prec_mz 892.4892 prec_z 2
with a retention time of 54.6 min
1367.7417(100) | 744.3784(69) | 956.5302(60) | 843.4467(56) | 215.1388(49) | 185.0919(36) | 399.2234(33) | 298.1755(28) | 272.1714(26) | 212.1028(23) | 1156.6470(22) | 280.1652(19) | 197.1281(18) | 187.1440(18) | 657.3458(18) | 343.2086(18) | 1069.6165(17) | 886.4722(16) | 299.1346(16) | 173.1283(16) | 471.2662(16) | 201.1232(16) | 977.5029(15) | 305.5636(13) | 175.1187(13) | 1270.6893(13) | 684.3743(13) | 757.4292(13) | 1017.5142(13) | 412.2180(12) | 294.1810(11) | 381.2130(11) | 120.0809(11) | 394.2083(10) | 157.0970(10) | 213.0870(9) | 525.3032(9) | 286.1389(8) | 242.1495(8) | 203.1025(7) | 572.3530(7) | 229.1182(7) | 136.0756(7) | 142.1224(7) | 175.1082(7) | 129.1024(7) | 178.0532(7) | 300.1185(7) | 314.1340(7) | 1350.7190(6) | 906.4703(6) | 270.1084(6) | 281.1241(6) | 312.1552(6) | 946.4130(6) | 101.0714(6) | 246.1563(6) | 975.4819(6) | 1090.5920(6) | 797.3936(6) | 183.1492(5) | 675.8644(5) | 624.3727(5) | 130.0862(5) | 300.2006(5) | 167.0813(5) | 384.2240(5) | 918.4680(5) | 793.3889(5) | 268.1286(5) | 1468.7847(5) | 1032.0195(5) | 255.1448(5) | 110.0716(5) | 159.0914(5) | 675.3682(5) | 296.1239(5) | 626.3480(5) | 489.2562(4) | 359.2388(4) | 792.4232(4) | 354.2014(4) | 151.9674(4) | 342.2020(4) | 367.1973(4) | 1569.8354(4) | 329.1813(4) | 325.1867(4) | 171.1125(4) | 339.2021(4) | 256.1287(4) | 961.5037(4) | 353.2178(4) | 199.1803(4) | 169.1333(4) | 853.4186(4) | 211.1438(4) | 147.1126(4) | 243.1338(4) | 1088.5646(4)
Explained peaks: y1 +R at 175.12 | y2 +P at 272.17 | y3 +A at 343.21 | y4 +Q at 471.27 | y5 +W at 657.35 | y6 +S at 744.38 | y7 +V at 843.45 | y8 +L at 956.53 | y9 +L at 1069.62 | y10 +S at 1156.65 | y11 +N at 1270.69 | y12 +P at 1367.74 | y12++ at 684.37 | y13 +T at 1468.78 | y14 +T at 1569.84 | b2 +LT at 215.14 | y2-NH3 at 255.14 | y12-NH3 at 1350.72 | y12-H2O++ at 675.37 | y12-NH3++ at 675.86 | b2-H2O at 197.13 | b3-H2O at 298.18 | b4-H2O at 399.22 | a2 at 187.14 | internal SL-CO at 173.13 | internal TT-CO at 175.11 | internal TT-H2O at 185.09 | internal SL at 201.12 | internal TT at 203.10 | internal PN at 212.10 | internal PNS-H2O at 281.12 | internal PNS at 299.13 | internal PNSL at 412.22 | internal PNSLL at 525.30 | internal PNSLLV at 624.37 | immonium Q at 101.07 | immonium W at 159.09
Ranking:
  LTTTPNSLLVSWQAPR: 99%
Modified residues: none
Molecular formula: C80H130N22O24
Precursor error: +0.6 ppm
Intensity explained: 65%
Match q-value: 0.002
Protein: Fibronectin (Fn1, P11276)
Protein's organism: Mus musculus
Measured neutral mass: 1782.964 Da
Termini: one end was not made by the enzyme

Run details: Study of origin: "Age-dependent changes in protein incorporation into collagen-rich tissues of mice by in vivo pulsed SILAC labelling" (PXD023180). The sample was taken from Mus musculus. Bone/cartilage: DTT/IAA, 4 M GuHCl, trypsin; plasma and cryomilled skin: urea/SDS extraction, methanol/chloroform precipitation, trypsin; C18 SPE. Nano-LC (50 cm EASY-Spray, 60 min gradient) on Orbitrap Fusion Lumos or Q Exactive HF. Sample conditions: treatment: pulsed SILAC heavy lysine diet. For digestion, trypsin was used. Fragmented using HCD.